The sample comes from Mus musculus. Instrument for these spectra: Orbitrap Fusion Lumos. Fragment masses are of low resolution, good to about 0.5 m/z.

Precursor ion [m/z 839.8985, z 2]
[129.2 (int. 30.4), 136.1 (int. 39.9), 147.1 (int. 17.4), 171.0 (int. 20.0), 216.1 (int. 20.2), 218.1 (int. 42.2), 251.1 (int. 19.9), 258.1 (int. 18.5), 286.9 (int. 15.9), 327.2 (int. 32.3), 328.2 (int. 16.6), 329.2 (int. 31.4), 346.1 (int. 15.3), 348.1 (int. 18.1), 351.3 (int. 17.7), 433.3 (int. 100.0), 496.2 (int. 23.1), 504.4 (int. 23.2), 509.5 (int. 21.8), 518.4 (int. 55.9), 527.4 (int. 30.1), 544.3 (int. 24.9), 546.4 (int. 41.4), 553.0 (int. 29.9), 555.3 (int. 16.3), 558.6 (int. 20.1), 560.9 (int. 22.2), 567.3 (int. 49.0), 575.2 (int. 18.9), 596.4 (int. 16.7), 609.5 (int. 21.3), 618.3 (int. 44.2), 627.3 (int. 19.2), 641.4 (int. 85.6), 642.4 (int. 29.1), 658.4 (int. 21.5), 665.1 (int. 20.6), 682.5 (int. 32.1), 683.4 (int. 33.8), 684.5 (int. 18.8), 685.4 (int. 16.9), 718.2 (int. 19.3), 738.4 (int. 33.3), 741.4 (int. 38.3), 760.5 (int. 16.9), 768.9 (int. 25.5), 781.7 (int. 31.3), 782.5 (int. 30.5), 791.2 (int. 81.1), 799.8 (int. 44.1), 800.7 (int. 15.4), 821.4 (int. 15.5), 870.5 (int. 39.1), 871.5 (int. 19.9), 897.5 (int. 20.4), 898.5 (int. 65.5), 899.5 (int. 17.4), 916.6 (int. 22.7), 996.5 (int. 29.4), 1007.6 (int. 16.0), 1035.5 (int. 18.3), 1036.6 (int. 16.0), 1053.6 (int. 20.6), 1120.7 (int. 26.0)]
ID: RT(+79.97)STQENVHLSQAK (45%); else RTS(+79.97)TQENVHLSQAK (35%); else RTST(+79.97)QENVHLSQAK (20%)
Protein's organism: Mus musculus; Neutral mass: 1677.782 Da
Peak assignments, assuming the first:
[129.2 (int. 30.4) (a1 or y1-H2O), 136.1 (int. 39.9) (unassigned), 147.1 (int. 17.4) (y1), 171.0 (int. 20.0) (unassigned), 216.1 (int. 20.2) (unassigned), 218.1 (int. 42.2) (y2), 251.1 (int. 19.9) (unassigned), 258.1 (int. 18.5) (unassigned), 286.9 (int. 15.9) (unassigned), 327.2 (int. 32.3) (b3-H3PO4), 328.2 (int. 16.6) (unassigned), 329.2 (int. 31.4) (y3-NH3), 346.1 (int. 15.3) (unassigned), 348.1 (int. 18.1) (unassigned), 351.3 (int. 17.7) (unassigned), 433.3 (int. 100.0) (y4), 496.2 (int. 23.1) (unassigned), 504.4 (int. 23.2) (unassigned), 509.5 (int. 21.8) (unassigned), 518.4 (int. 55.9) (b9-H3PO4²⁺), 527.4 (int. 30.1) (unassigned), 544.3 (int. 24.9) (unassigned), 546.4 (int. 41.4) (y5), 553.0 (int. 29.9) (unassigned), 555.3 (int. 16.3) (unassigned), 558.6 (int. 20.1) (unassigned), 560.9 (int. 22.2) (unassigned), 567.3 (int. 49.0) (b9²⁺), 575.2 (int. 18.9) (unassigned), 596.4 (int. 16.7) (unassigned), 609.5 (int. 21.3) (unassigned), 618.3 (int. 44.2) (b11-H3PO4²⁺), 627.3 (int. 19.2) (unassigned), 641.4 (int. 85.6) (unassigned), 642.4 (int. 29.1) (unassigned), 658.4 (int. 21.5) (unassigned), 665.1 (int. 20.6) (unassigned), 682.5 (int. 32.1) (b12-H3PO4²⁺), 683.4 (int. 33.8) (y6), 684.5 (int. 18.8) (y6+i), 685.4 (int. 16.9) (unassigned), 718.2 (int. 19.3) (unassigned), 738.4 (int. 33.3) (unassigned), 741.4 (int. 38.3) (unassigned), 760.5 (int. 16.9) (unassigned), 768.9 (int. 25.5) (unassigned), 781.7 (int. 31.3) (unassigned), 782.5 (int. 30.5) (y7), 791.2 (int. 81.1) (parent-H3PO4²⁺), 799.8 (int. 44.1) (unassigned), 800.7 (int. 15.4) (unassigned), 821.4 (int. 15.5) (unassigned), 870.5 (int. 39.1) (unassigned), 871.5 (int. 19.9) (unassigned), 897.5 (int. 20.4) (b7), 898.5 (int. 65.5) (b8-H3PO4), 899.5 (int. 17.4) (b8-H3PO4+i), 916.6 (int. 22.7) (unassigned), 996.5 (int. 29.4) (b8), 1007.6 (int. 16.0) (y9-H2O), 1035.5 (int. 18.3) (b9-H3PO4), 1036.6 (int. 16.0) (unassigned), 1053.6 (int. 20.6) (unassigned), 1120.7 (int. 26.0) (unassigned)]